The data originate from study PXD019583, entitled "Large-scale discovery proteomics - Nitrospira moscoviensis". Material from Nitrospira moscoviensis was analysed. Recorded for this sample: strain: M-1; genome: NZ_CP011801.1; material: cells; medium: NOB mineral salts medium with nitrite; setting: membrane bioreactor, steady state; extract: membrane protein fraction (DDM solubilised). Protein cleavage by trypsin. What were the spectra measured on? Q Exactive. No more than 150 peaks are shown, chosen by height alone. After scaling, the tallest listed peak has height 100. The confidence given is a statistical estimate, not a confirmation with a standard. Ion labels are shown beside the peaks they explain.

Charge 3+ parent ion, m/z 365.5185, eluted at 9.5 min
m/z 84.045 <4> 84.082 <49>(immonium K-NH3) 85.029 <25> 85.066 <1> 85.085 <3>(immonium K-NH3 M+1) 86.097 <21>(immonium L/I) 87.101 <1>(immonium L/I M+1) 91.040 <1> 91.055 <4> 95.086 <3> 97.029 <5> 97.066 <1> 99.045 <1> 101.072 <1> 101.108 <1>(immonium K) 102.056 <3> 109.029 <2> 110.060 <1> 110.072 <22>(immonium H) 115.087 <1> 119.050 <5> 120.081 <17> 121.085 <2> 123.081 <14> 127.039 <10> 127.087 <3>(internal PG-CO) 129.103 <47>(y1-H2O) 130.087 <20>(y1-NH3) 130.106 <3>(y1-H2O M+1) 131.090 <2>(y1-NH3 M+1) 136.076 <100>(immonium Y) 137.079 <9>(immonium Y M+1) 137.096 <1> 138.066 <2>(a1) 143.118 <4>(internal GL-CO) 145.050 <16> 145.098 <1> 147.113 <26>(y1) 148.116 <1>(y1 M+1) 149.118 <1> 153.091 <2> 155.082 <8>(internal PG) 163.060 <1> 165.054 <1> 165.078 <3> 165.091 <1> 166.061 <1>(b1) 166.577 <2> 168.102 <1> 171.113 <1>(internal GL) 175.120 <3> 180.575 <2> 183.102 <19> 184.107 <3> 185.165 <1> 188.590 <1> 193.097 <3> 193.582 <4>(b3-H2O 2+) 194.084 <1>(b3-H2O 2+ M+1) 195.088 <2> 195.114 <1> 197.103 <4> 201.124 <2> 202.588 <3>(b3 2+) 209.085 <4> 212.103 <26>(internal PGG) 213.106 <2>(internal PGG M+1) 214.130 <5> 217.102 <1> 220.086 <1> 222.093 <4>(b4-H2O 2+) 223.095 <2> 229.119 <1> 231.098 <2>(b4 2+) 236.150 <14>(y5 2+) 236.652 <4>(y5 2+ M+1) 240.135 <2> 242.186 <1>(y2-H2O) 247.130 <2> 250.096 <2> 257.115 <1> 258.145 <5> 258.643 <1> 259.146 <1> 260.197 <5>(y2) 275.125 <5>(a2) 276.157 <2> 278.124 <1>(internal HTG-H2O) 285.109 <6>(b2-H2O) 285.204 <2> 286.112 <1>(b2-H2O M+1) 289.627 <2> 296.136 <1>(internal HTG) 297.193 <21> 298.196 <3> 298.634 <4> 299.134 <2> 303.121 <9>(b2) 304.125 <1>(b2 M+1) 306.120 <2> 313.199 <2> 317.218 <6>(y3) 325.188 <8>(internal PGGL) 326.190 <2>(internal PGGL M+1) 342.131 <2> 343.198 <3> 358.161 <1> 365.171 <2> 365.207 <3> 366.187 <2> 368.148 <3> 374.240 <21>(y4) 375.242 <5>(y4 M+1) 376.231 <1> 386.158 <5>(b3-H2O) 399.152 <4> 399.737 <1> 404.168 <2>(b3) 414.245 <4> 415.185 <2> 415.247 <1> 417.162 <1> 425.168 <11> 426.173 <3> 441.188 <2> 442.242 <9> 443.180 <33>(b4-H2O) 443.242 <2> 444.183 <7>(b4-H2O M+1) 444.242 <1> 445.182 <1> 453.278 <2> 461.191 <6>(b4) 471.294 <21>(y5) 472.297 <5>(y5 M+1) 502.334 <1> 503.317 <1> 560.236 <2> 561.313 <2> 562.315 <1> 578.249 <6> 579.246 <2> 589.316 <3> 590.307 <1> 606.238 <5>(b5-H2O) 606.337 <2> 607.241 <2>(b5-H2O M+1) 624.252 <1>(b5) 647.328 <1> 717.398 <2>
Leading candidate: (fo)-HHTGYPGGLK
Match confidence: 90%
PTMs: formylation on the N-terminus
Elemental formula: C49H71N15O14
Calculated monoisotopic mass: 1093.5305 Da
Precursor error: +2.9 ppm
Cleavages seen: 9 of 9
Taxon: Nitrospira moscoviensis
Observed mass: 1093.534 Da
Residues whose order the peaks leave open: none